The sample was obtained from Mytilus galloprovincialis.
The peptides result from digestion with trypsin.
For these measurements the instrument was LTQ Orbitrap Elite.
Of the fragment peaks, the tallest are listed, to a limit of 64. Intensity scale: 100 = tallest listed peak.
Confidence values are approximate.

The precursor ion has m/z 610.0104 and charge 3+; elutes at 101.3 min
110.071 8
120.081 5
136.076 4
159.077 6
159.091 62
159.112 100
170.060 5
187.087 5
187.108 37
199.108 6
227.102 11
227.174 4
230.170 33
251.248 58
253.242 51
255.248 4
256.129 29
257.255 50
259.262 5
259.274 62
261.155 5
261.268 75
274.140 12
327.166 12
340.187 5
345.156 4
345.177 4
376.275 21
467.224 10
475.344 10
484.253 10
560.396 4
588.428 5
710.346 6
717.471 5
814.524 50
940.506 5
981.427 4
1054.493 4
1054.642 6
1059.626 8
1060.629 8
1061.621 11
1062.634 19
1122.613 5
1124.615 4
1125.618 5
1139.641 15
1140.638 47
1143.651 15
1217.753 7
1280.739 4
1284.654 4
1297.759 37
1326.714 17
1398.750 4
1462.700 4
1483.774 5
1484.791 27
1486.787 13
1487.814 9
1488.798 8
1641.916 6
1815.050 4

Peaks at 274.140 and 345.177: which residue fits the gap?
A difference of 71.037 is observed; it matches alanine (A), residue mass 71.037.

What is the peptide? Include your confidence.
* SVSAWPETRPEIVK(+229.16), probability 99%

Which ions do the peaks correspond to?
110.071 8 unknown
120.081 5 unknown
136.076 4 unknown
159.077 6 unknown
159.091 62 imm. W
159.112 100 a2
170.060 5 unknown
187.087 5 unknown
187.108 37 b2
199.108 6 unknown
227.102 11 unknown
227.174 4 unknown
230.170 33 tag ion
251.248 58 unknown
253.242 51 unknown
255.248 4 unknown
256.129 29 b3-H2O
257.255 50 unknown
259.262 5 unknown
259.274 62 unknown
261.155 5 unknown
261.268 75 unknown
274.140 12 b3
327.166 12 b4-H2O
340.187 5 internal PEI
345.156 4 internal SAW
345.177 4 b4
376.275 21 y1
467.224 10 unknown
475.344 10 y2
484.253 10 internal PETR
560.396 4 unknown
588.428 5 y3
710.346 6 internal PETRPE
717.471 5 y4
814.524 50 y5
940.506 5 unknown
981.427 4 unknown
1054.493 4 unknown
1054.642 6 y7-NH3
1059.626 8 unknown
1060.629 8 unknown
1061.621 11 unknown
1062.634 19 unknown
1122.613 5 unknown
1124.615 4 unknown
1125.618 5 unknown
1139.641 15 unknown
1140.638 47 unknown
1143.651 15 unknown
1217.753 7 unknown
1280.739 4 y9-NH3
1284.654 4 unknown
1297.759 37 y9
1326.714 17 unknown
1398.750 4 unknown
1462.700 4 unknown
1483.774 5 unknown
1484.791 27 unknown
1486.787 13 unknown
1487.814 9 unknown
1488.798 8 unknown
1641.916 6 y12
1815.050 4 unknown

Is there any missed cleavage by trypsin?
Missed sites: 0.

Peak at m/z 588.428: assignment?
m/z 588.428 is y3: the last 3 residues (IVK), charge 1+.